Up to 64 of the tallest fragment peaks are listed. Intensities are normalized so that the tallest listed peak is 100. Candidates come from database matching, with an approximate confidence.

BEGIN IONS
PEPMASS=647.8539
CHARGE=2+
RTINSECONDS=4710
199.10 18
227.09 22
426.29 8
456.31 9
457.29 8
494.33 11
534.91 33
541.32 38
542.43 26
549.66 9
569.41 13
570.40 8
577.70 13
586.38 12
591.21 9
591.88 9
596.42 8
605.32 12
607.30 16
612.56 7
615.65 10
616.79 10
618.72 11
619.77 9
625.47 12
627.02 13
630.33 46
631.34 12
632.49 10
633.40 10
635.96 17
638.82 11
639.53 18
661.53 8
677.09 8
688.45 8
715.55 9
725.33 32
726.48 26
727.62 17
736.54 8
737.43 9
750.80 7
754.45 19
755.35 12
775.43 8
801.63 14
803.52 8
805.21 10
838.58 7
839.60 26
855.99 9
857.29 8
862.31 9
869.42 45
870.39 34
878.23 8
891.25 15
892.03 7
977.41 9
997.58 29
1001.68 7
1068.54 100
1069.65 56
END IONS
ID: LIAQDFIEAFK - 99%
Molecular formula: C62H95N13O17 | Calculated mass: 1293.6969 Da | Cleavages seen: 7 of 10 | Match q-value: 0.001
Peak annotations: a2 = 199.10 | b2 = 227.09 | b4 = 426.29 | y4 = 494.33 | y9^2 = 534.91 | b5 = 541.32 | y5 = 607.30 | precursor-H2O^2 = 638.82 | b6 = 688.45 | y6-NH3 = 737.43 | y6 = 754.45 | y6 isotope = 755.35 | y7 = 869.42 | y8 = 997.58 | b9 = 1001.68 | y9 = 1068.54 | y9 isotope = 1069.65

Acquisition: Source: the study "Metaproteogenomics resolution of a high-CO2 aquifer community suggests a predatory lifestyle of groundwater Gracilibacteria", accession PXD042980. Sample conditions: organism: groundwater microbial community; material: filtered groundwater biomass; setting: high-CO2 cold-water geyser groundwater; extract: SDS protein extract, in-gel tryptic digest. Cleaved with trypsin. Fragment spectra were generated by CID and measured on LTQ Orbitrap Elite. Fragments were measured at unit resolution, so match them within 0.5 m/z.